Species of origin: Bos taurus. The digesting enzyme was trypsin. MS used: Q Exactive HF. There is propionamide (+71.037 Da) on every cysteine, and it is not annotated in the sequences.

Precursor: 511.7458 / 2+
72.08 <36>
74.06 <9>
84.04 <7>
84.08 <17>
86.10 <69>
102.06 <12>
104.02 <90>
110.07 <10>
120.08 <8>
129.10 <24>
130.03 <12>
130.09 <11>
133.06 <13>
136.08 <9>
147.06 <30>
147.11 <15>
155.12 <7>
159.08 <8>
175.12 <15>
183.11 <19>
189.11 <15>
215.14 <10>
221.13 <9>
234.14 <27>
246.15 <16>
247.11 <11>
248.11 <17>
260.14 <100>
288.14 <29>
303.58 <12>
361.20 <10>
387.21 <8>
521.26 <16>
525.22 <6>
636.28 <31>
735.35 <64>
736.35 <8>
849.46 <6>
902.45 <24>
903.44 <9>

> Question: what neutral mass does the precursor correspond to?
Multiplying (m/z − 1.00728) by 2 gives a neutral mass of 1021.477 Da.

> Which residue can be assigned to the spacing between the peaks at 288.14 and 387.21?
The distance between the peaks is 99.07, which fits the residue mass of valine (V), 99.07.

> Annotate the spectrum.
y1 147.11; y2 234.14; y5 521.26; y6 636.28; y7 735.35; b2 288.14; b3 387.21; y1-H2O 129.10; y1-NH3 130.09; a1 147.06; a2 260.14; internal SA 159.08; V immonium 72.08; E-H2O immonium 84.04; K-NH3 immonium 84.08; L/I immonium 86.10; E immonium 102.06

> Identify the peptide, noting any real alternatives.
{"CLVDSAESK": "almost certain"}